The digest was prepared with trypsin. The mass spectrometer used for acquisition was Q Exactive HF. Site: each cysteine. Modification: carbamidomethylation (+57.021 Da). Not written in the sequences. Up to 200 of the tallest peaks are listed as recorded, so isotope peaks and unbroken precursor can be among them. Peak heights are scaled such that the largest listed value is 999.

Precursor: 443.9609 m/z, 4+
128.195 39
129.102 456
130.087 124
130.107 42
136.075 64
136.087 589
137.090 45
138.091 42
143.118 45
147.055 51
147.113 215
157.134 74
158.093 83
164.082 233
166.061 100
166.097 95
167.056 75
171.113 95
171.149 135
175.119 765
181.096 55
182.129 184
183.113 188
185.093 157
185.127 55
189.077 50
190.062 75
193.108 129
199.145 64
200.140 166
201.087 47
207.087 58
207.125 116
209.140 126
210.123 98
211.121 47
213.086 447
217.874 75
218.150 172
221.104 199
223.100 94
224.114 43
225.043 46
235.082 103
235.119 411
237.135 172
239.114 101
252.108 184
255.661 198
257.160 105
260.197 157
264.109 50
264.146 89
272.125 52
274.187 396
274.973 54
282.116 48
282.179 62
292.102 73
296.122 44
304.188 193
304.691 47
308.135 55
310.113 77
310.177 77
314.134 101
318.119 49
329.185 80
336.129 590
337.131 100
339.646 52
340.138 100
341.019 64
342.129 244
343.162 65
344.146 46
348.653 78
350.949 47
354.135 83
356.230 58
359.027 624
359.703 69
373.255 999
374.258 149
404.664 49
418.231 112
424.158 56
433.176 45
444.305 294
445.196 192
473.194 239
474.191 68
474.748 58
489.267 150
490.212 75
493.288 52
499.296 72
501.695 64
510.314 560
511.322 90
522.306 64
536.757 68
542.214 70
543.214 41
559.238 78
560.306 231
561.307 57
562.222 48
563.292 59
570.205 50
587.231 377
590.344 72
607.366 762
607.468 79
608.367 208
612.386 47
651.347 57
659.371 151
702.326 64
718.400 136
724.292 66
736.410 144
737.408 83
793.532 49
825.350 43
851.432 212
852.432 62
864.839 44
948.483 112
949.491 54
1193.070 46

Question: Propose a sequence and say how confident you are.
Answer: (+26.02)-HGDHNHTPDEPHVVR
Est. probability: 0.90

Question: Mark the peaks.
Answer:
y1+ 175.12
y2+ 274.19
y3+ 373.26
y4+ 510.31
y4++ 255.66
y5+ 607.37
y5++ 304.19
y6+ 736.41
y7+ 851.43
y8+ 948.48
y8++ 474.75
b1+ 164.08
b2+ 221.10
b3+ 336.13
b4+ 473.19
b5+ 587.23
b6+ 724.29
b8+++ 308.14
y1-NH3+ 158.09
y2-NH3+ 257.16
y3-NH3+ 356.23
y4-NH3+ 493.29
y5-NH3+ 590.34
y6-H2O+ 718.40
y6-H2O++ 359.70
b3-H2O+ 318.12
b5-NH3+ 570.21
b6-NH3++ 354.14
b7-NH3++ 404.66
a1+ 136.09
a2+ 193.11
a4+ 445.20
a5+ 559.24
internal VV-CO 171.15
internal PD-CO 185.09
internal VV 199.15
internal PH-CO 207.13
internal HV-CO 209.14
internal HT-CO 211.12
internal PD 213.09
internal HN-CO 224.11
internal PH 235.12
internal HV 237.14
internal HT 239.11
internal HN 252.11
internal TPD-H2O 296.12
internal GDH 310.11
internal TPD 314.13
internal PDE 342.13
internal GDHN 424.16
internal HNHT 490.21
a1+ isotope 137.09
y5++ isotope 304.69
b3+ isotope 337.13
y3+ isotope 374.26
y5+ isotope 608.37
y6+ isotope 737.41
y7+ isotope 852.43
y8+ isotope 949.49

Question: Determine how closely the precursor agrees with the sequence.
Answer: The calculated m/z comes out at 443.9607, for an error of +0.3 ppm.

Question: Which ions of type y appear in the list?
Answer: y1, y2, y3, y4, y5, y6, y7 and y8.

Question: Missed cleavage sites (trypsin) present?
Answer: None were missed.

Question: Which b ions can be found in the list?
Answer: b1, b2, b3, b4, b5, b6 and b8.